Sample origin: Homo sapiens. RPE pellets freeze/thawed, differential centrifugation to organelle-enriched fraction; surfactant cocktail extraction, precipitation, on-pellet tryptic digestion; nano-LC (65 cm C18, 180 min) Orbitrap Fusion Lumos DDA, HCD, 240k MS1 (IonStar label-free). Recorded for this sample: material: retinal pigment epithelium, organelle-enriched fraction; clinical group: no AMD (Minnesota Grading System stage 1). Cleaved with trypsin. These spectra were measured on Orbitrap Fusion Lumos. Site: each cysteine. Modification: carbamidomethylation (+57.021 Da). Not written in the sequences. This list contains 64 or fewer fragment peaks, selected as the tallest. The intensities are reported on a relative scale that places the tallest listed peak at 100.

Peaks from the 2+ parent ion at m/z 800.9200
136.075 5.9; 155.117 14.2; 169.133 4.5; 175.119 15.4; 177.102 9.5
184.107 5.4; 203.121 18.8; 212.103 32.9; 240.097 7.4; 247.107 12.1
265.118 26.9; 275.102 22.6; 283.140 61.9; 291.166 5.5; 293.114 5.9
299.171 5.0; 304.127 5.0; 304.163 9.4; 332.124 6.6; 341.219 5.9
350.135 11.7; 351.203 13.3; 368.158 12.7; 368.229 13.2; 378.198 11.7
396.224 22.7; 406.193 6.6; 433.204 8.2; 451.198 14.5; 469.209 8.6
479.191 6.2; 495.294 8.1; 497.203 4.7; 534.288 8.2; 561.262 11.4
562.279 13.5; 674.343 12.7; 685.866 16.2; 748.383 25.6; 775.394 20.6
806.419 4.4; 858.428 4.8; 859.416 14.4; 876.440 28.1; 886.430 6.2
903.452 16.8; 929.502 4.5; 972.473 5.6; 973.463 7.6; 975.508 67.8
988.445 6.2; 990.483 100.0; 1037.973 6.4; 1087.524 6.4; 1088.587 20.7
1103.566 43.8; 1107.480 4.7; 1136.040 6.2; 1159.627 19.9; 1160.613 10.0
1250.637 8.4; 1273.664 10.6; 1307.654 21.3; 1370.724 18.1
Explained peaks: 203.12 = a2, 283.14 = internal-PNA, 291.17 = y3, 299.17 = internal-NAI, 341.22 = internal-IVQ, 396.22 = internal-PNAI, 406.19 = y4, 495.29 = internal-PNAIV, 562.28 = y6, 685.87 = y14++, 748.38 = y8, 858.43 = y9-H2O, 859.42 = y9-NH3, 876.44 = y9, 975.51 = y10, 1088.59 = y11, 1159.63 = y12, 1273.66 = y13, 1370.72 = y14
Likeliest peptide: VMPNAIVQSVGVS[Formyl]SGK
Estimated confidence: 60%
Other contenders: VMPNAIVQS[Formyl]VGVSSGK (confidence 25%)
These differ only in where the modification sits.
Protein match: Apoptosis-inducing factor 1, mitochondrial (AIFM1, O95831)
Residues: 363-378